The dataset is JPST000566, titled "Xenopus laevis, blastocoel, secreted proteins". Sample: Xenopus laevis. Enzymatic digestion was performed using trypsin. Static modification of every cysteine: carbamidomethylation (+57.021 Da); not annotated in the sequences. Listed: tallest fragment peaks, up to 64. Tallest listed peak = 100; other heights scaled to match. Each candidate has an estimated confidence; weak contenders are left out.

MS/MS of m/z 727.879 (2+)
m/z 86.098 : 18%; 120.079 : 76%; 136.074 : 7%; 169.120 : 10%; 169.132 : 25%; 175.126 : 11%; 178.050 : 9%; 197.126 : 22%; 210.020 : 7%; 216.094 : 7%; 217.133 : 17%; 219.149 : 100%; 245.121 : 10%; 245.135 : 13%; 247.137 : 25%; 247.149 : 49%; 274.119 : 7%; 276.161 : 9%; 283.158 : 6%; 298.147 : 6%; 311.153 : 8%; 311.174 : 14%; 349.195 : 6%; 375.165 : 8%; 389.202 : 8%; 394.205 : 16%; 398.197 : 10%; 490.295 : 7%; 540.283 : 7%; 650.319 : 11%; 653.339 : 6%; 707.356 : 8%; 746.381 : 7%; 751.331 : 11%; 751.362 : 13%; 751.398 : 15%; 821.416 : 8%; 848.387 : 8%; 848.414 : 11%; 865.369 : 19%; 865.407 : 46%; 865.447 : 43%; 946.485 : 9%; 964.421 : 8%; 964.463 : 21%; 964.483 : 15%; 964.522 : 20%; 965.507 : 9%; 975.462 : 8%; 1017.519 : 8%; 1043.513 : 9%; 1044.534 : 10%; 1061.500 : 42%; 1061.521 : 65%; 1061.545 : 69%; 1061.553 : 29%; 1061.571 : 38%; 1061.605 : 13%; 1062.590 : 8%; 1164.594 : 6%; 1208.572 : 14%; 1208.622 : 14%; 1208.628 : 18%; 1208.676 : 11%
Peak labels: 276.161 y2 +TR, 490.295 y4 +LT, 650.319 y5 +C, 751.362 y6 +T, 865.407 y7 +N, 964.483 y8 +V, 1061.545 y9 +P, 1208.622 y10 +F, 247.149 b2 +FV, 394.205 b3 +F, 848.387 y7-NH3, 946.485 y8-H2O, 1043.513 y9-H2O, 1044.534 y9-NH3, 1061.521 b9-NH3, 219.149 a2, 169.132 PV-CO internal, 197.126 PV internal, 216.094 NT internal, 217.133 FP-CO internal, 245.121 FP internal, 247.137 VF internal, 274.119 CL internal, 375.165 TCL internal, 86.098 imm L/I, 120.079 imm F
Interpretation: FVFPVNTCLTTR (very high, 99%)
Mods: only the fixed ones
Molecular formula: C66H103N17O18S
Calculated monoisotopic mass: 1453.7388 Da
Matched intensity: 57%
Backbone bonds with an ion: 8 of 11
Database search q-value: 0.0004
Precursor neutral mass: 1453.743 Da